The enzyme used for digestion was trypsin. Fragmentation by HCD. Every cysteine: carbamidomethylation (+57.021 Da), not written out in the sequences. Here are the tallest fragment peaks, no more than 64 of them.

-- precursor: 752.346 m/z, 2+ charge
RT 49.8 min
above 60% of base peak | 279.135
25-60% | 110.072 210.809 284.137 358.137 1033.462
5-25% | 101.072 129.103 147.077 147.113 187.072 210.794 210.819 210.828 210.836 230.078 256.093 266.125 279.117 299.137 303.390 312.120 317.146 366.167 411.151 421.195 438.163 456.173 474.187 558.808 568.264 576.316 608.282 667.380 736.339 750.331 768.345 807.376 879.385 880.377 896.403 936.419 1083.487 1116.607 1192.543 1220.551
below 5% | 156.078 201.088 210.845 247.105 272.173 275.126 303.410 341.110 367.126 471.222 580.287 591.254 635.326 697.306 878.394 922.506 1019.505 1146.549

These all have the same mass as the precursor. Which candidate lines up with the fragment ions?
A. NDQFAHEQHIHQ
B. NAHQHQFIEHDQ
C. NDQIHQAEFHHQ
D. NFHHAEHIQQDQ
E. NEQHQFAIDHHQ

NDQIHQAEFHHQ (C).

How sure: very high, 99%
Annotation: Q immonium = 101.072, H immonium = 110.072, y1 = 147.077, internal-AE = 201.088, b2 = 230.078, y2-H2O = 266.125, internal-HH = 275.126, y2 = 284.137, b3-NH3 = 341.110, b3 = 358.137, y3 = 421.195, b4 = 471.222, y4 = 568.264, a5 = 580.287, b5-NH3 = 591.254, b5 = 608.282, y5 = 697.306, b6 = 736.339, y6-H2O = 750.331, y6 = 768.345, b7 = 807.376, y7-H2O = 878.394, y7 = 896.403, b8 = 936.419, y8 = 1033.462, b9 = 1083.487, y9 = 1146.549, b10 = 1220.551